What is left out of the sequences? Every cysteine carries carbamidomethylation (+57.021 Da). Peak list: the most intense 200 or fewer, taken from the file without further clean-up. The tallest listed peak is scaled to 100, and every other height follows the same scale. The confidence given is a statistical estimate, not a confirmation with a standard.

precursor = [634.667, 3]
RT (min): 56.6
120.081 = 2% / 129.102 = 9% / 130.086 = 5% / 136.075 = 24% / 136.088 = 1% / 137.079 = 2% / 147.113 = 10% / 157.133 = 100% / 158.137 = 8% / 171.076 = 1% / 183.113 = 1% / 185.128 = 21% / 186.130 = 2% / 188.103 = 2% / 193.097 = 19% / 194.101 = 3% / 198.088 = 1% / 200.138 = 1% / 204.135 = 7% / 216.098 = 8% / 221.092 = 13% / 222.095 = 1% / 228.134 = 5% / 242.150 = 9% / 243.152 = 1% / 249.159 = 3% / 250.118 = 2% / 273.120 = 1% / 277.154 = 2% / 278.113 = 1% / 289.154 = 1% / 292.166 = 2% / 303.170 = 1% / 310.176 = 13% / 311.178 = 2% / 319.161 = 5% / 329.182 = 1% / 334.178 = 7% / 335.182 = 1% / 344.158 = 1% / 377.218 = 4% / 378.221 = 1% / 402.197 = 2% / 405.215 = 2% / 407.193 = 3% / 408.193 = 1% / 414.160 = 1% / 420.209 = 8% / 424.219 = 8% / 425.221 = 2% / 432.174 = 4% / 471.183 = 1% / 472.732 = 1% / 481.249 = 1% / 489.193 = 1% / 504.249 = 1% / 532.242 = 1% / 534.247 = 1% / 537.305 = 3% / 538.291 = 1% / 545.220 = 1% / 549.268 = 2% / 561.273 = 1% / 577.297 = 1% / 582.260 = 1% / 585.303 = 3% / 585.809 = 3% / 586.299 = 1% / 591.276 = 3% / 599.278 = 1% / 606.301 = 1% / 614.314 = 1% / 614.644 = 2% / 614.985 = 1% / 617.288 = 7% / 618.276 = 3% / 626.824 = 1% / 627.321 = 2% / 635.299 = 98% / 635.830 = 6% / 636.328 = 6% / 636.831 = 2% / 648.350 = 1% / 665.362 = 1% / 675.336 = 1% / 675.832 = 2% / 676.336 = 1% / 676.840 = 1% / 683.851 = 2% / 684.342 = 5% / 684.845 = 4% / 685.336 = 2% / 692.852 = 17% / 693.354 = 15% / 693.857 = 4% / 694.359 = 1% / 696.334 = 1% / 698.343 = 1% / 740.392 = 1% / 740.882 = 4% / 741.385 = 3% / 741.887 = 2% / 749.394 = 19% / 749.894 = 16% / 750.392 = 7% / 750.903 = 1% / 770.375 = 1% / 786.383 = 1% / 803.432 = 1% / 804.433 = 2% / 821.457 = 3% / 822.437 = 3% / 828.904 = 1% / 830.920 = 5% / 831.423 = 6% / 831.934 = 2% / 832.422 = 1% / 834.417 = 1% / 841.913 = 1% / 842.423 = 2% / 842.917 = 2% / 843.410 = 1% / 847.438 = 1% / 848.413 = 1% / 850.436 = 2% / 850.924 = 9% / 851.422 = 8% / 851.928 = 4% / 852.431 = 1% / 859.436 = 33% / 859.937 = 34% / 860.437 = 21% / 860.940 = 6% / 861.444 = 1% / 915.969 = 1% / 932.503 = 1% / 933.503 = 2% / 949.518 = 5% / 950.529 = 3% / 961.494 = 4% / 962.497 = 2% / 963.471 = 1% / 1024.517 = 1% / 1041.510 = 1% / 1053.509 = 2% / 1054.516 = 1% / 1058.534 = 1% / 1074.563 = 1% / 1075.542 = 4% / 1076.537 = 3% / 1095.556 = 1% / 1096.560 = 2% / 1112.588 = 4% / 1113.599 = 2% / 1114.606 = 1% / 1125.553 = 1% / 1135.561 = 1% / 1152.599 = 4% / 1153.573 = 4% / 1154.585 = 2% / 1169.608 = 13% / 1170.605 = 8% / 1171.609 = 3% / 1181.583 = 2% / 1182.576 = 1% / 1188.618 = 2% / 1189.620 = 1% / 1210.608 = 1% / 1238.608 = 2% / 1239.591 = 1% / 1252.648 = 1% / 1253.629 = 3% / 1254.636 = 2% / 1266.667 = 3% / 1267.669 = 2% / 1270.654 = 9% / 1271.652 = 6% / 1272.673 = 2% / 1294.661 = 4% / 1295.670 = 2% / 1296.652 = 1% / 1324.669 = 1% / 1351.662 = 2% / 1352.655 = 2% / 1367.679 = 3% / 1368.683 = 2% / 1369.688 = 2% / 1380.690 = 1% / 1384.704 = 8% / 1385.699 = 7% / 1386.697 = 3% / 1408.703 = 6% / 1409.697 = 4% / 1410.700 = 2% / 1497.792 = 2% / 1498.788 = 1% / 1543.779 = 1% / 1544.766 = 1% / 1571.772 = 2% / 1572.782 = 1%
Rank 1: AIGYLNTGYQRQLNYK (prob. 99%)
PTMs: none | Formula: C86H132N24O25 | Calculated mass: 1900.9795 Da | Explained intensity: 68% | Bonds covered: 15 of 15 | Organism: Homo sapiens | Residues the ladder does not order: none
Fragment annotation: 129.102: y(1)-H2O, 130.086: y(1)-NH3, 136.075: Imm-Y, 137.079: Imm-Y isotope, 147.113: y(1), 157.133: a(2), 158.137: a(2) isotope, 185.128: b(2), 186.130: b(2) isotope, 188.103: int(NT-CO), 193.097: int(GY-CO), 194.101: int(GY-CO) isotope, 198.088: int(NT-H2O), 200.138: int(LN-CO), 216.098: int(NT), 221.092: int(GY), 222.095: int(GY) isotope, 228.134: int(LN), 242.150: b(3), 243.152: b(3) isotope, 249.159: int(YL-CO), 250.118: int(NY-CO), 273.120: int(NTG), 277.154: int(YL), 278.113: int(NY), 292.166: y(2)-H2O, 310.176: y(2), 311.178: y(2) isotope, 329.182: int(LNT), 334.178: int(IGY), 335.182: int(IGY) isotope, 377.218: a(4), 378.221: a(4) isotope, 405.215: b(4), 407.193: y(3)-NH3, 408.193: y(3)-NH3 isotope, 424.219: y(3), 425.221: y(3) isotope, 537.305: y(4), 585.303: y(9)²⁺, 585.809: y(9)²⁺ isotope, 626.824: y(10)-H2O²⁺, 627.321: y(10)-NH3²⁺, 665.362: y(5), 683.851: y(11)-H2O²⁺, 684.342: y(11)-NH3²⁺, 684.845: y(11)-NH3²⁺ isotope, 692.852: y(11)²⁺, 693.354: y(11)²⁺ isotope, 693.857: y(11)²⁺ 2nd isotope, 694.359: y(11)²⁺ 3rd isotope, 740.392: y(12)-H2O²⁺, 740.882: y(12)-NH3²⁺, 741.385: y(12)-NH3²⁺ isotope, 741.887: y(12)-NH3²⁺ 2nd isotope, 749.394: y(12)²⁺, 749.894: y(12)²⁺ isotope, 750.392: y(12)²⁺ 2nd isotope, 804.433: y(6)-NH3, 821.457: y(6), 830.920: y(13)²⁺, 831.423: y(13)²⁺ isotope, 850.436: y(14)-H2O²⁺, 850.924: y(14)-NH3²⁺, 851.422: y(14)-NH3²⁺ isotope, 851.928: y(14)-NH3²⁺ 2nd isotope, 852.431: y(14)-NH3²⁺ 3rd isotope, 859.436: y(14)²⁺, 859.937: y(14)²⁺ isotope, 860.437: y(14)²⁺ 2nd isotope, 860.940: y(14)²⁺ 3rd isotope, 915.969: y(15)²⁺, 932.503: y(7)-NH3, 949.518: y(7), 950.529: y(7) isotope, 1095.556: y(8)-NH3, 1112.588: y(8), 1113.599: y(8) isotope, 1114.606: y(8) 2nd isotope, 1169.608: y(9), 1170.605: y(9) isotope, 1171.609: y(9) 2nd isotope, 1252.648: y(10)-H2O, 1253.629: y(10)-NH3, 1254.636: y(10)-NH3 isotope, 1270.654: y(10), 1271.652: y(10) isotope, 1367.679: y(11)-NH3, 1368.683: y(11)-NH3 isotope, 1369.688: y(11)-NH3 2nd isotope, 1384.704: y(11), 1385.699: y(11) isotope, 1386.697: y(11) 2nd isotope, 1497.792: y(12), 1498.788: y(12) isotope

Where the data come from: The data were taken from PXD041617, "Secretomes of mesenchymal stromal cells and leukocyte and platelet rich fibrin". The sample originates from Homo sapiens. The sample: material: L-PRF conditioned medium; extract: conditioned medium, 3 kDa ultrafiltration. Peptides were produced with trypsin as the protease. The fragmentation method was HCD, and the measurements were made on LTQ Orbitrap Elite.